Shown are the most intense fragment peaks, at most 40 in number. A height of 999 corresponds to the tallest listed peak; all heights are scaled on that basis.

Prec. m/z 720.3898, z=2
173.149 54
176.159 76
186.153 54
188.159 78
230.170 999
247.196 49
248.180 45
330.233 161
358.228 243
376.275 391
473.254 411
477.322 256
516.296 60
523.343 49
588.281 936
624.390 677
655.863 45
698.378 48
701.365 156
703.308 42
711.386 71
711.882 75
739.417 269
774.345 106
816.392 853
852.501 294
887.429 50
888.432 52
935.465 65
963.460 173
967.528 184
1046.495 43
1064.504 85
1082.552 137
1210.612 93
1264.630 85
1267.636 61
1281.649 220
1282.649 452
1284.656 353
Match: (tmt)-QDDIDFTK(tmt) - almost certain
Modified residues: a TMT 6/10/11-plex tag on the N-terminus and a TMT 6/10/11-plex tag on K8
Molecular formula: C58[13C]8H104N12[15N]2O21
Matched intensity: 76%
Bond coverage: 7 of 7
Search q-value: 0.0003
Order not shown by the fragments: none
Fragment assignments: whole tag (230.170), a1 (330.233), b1 (358.228), y1 (376.275), b2 (473.254), y2 (477.322), b3 (588.281), y3 (624.390), b4 (701.365), prec-H2O++ (711.386), prec-NH3++ (711.882), y4 (739.417), b5 (816.392), y5 (852.501), a6 (935.465), b6 (963.460), y6 (967.528), b7-H2O (1046.495), b7 (1064.504), y7 (1082.552)

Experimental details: The material is from Drosophila melanogaster. Sample conditions: run type: fraction series; strain: w1118; material: thorax (skeletal muscle), male; mixed conditions: age 1 week and 8 weeks; fraction: 4. Cleavage enzyme: trypsin. Instrument used: Orbitrap Fusion. Fragmentation used: HCD.